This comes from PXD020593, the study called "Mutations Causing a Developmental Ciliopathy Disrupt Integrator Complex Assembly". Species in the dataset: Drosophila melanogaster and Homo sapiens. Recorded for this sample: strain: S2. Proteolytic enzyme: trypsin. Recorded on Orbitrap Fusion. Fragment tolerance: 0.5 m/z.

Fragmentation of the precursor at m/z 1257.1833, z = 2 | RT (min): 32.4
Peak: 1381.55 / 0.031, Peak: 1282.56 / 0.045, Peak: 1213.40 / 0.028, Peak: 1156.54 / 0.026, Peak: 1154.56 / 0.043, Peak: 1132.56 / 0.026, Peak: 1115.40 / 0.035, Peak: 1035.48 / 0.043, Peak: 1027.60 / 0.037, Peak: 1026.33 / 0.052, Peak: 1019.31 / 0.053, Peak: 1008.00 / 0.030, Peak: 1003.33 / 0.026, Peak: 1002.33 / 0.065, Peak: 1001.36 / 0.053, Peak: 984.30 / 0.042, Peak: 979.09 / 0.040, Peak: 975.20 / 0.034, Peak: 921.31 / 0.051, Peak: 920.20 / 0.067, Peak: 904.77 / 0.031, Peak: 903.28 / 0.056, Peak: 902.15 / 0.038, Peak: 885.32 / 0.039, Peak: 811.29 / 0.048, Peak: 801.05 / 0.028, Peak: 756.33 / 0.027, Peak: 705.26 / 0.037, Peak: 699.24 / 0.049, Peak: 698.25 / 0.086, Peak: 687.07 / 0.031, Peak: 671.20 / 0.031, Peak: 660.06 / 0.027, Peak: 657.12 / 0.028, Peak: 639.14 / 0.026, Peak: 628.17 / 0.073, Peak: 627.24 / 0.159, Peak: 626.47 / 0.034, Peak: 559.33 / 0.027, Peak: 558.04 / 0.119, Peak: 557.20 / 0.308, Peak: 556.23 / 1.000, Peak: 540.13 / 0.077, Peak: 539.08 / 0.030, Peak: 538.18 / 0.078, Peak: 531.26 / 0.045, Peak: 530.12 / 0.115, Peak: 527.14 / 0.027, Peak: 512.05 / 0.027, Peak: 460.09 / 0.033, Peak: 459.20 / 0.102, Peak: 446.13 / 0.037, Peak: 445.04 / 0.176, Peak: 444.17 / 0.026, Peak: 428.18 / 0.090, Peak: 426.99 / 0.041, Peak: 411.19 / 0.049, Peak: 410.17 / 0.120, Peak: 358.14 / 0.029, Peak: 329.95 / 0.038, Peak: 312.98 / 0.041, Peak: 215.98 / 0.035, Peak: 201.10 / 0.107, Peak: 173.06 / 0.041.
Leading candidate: SLEDIFNTVLVQQNTLAAPPSKK (high, 99%)
Error: -0.7 ppm
Share of listed intensity explained: 69%
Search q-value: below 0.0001
Organism: Drosophila melanogaster
Neutral mass: 2512.352 Da
Stretches of unproven order: S1-L2, I5-F6, N7-T8, Q13-T15, P20-K23
Annotation:
* 556.23 = y5
* 557.20 = y5 M+1
* 445.04 = b4
* 627.24 = y6
* 530.12 = a5
* 201.10 = b2
* 459.20 = y4
* 698.25 = y7
* 538.18 = y5-H2O
* 540.13 = b5-H2O
* 628.17 = y6 M+1
* 920.20 = b8
* 1002.33 = b9-NH3
* 903.28 = b8-NH3
* 1001.36 = b9-H2O
* 1019.31 = b9
* 699.24 = y7 M+1
* 811.29 = y8
* 1282.56 = y12
* 1154.56 = y11
* 173.06 = a2
* 426.99 = b4-H2O
* 329.95 = b3
* 705.26 = b6
* 446.13 = b4 M+1
* 1115.40 = b10-NH3
* 460.09 = y4 M+1
* 1381.55 = y13
* 1132.56 = b10
* 1003.33 = b9-NH3 M+1